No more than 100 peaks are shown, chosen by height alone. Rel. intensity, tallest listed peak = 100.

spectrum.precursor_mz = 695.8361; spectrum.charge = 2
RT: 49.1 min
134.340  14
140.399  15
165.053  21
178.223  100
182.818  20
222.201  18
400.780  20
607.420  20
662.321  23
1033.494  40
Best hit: DK[+114.0429]EEIVIC[+57.0215]DR
P(correct): 60%
Measured neutral mass: 1389.658 Da
Interpreted peaks: 662.321 y5; 1033.494 y8

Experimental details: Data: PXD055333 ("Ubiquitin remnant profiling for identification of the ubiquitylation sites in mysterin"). The specimen is from Homo sapiens. Sample details: strain: HEK293T; material: cells; genotype: mysterin RING finger and RZ finger mutant (H4014N/H4509A) overexpression; extract: K-ε-GG ubiquitin remnant peptide enrichment. Proteins were subjected to digestion with trypsin. How were the spectra acquired? On Orbitrap Fusion Lumos, using HCD.